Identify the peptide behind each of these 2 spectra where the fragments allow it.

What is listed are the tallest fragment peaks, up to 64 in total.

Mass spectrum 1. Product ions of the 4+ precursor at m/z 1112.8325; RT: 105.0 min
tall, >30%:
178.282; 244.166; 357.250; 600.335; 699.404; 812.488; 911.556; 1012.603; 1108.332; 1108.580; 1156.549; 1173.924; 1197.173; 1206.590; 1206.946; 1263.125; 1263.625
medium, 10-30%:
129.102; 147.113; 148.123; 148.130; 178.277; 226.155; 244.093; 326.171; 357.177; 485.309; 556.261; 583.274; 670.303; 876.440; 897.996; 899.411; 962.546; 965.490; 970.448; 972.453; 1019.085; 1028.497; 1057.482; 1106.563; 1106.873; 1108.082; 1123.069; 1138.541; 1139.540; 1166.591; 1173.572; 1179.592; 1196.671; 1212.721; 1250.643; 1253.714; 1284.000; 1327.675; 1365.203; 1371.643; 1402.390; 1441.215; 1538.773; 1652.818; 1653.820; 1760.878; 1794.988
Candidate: PETIDQTNASVSQSQQDLIDQLLKPEVQESLTVLVDQLPK via the M+1 peak
Reliability: 0.45
Other contenders: other [0.55]
Annotation:
m/z 147.113: y1
m/z 244.166: y2
m/z 357.250: y3
m/z 485.309: y4
m/z 600.335: y5
m/z 699.404: y6
m/z 812.488: y7
m/z 911.556: y8
m/z 1012.603: y9
m/z 1212.721: y11
m/z 1794.988: y16
m/z 897.996: y16++
m/z 1196.671: y21++
m/z 556.261: b5
m/z 899.411: b8
m/z 970.448: b9
m/z 1057.482: b10
m/z 1156.549: b11
m/z 1371.643: b13
m/z 129.102: y1-H2O
m/z 226.155: y2-H2O
m/z 1138.541: b11-H2O
m/z 1652.818: b30-H2O++
m/z 1108.082: parent-H2O++++
m/z 1108.332: parent-NH3++++
m/z 244.093: int(DQ)
m/z 326.171: int(PEV)
m/z 357.177: int(IDQ)
m/z 583.274: int(PEVQE)
m/z 670.303: int(PEVQES)
m/z 1108.580: parent-NH3++++ M+1
m/z 1139.540: b11-H2O M+1
m/z 1197.173: y21++ M+1

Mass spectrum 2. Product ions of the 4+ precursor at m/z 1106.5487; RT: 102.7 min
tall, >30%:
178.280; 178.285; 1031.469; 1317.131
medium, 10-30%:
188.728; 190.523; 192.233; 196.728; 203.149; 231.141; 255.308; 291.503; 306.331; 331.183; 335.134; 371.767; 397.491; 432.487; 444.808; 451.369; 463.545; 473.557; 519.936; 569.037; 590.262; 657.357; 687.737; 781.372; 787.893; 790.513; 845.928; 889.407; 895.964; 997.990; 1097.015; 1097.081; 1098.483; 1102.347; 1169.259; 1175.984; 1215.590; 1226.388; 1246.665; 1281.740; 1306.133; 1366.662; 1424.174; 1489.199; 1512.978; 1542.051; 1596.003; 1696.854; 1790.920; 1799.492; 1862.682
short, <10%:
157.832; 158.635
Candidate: KQETAVLLDTFISEDVPPADAAHALAESC[+71.0371]LLASYEVQDYK via the M+1 peak
Reliability: 0.60
Other contenders: other [0.40]
Annotation:
m/z 781.372: y6
m/z 1031.469: y8
m/z 1215.590: y10
m/z 1317.131: y24++
m/z 1366.662: y25++
m/z 1424.174: y26++
m/z 657.357: b6
m/z 1246.665: b11
m/z 845.928: b15++

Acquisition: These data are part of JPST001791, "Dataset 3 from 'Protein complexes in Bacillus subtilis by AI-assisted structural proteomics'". This sample is of Bacillus subtilis subsp. subtilis str. 168 origin. In-cell crosslinking mass spectrometry with the cleavable crosslinker DSSO was used to map protein-protein interactions in Bacillus subtilis. For this dataset the soluble proteome of crosslinked cells was separated by protein size exclusion chromatography into pools, each digested, with crosslinked peptides enriched and fractionated by cation exchange and peptide size exclusion chromatography before LC-MS; results were used to validate AlphaFold-Multimer models. The enzyme used for digestion was trypsin. Analysis was carried out on Orbitrap Fusion Lumos.